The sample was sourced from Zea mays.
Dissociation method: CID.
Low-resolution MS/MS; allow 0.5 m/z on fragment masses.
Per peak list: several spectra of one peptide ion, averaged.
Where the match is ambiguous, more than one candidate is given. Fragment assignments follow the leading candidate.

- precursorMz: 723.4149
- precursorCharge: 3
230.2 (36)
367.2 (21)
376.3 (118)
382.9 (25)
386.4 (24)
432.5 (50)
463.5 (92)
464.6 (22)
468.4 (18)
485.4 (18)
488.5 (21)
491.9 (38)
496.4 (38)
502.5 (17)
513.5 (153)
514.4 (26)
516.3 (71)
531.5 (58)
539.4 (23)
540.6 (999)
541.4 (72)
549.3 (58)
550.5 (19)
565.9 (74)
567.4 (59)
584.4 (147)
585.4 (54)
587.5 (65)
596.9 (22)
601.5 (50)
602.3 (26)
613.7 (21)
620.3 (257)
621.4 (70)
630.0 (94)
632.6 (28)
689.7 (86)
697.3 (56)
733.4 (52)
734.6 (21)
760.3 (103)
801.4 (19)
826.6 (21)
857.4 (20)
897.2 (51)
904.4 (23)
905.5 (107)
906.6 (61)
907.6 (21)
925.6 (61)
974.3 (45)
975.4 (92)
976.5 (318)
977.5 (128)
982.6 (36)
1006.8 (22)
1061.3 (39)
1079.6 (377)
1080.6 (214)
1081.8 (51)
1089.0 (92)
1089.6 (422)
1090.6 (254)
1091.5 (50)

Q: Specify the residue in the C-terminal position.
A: It is lysine (K).

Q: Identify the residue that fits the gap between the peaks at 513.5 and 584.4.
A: The gap comes to 70.9. The residue that fits is alanine (A), residue mass 71.0.

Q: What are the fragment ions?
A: 376.3 (y1 +K[TMT6plex]), 513.5 (y2 +H), 584.4 (y3 +A), 925.6 (y6 +PML), 463.5 (y6 2+), 982.6 (y7 +G), 491.9 (y7 2+), 1079.6 (y8 +P), 540.6 (y8 2+), 596.9 (y9 2+ +I), 632.6 (y10 2+ +A), 689.7 (y11 2+ +D), 549.3 (b3 +[TMT6plex]-GVY), 620.3 (b4 +A), 733.4 (b5 +I), 905.5 (b7 +GD), 976.5 (b8 +A), 1089.6 (b9 +I), 897.2 (b16 2+), 567.4 (y3-NH3), 514.4 (y2 isotope), 550.5 (b3 isotope), 585.4 (y3 isotope), 621.4 (b4 isotope), 906.6 (b7 isotope), 977.5 (b8 isotope), 1080.6 (y8 isotope), 1090.6 (b9 isotope)

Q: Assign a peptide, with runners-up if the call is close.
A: [TMT6plex]-GVYAIGDAIPGPMLAHK[TMT6plex]
Probability correct: 0.99

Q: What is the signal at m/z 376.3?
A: The identity of the m/z 376.3 peak is y1: the last residue (K), charge 1+.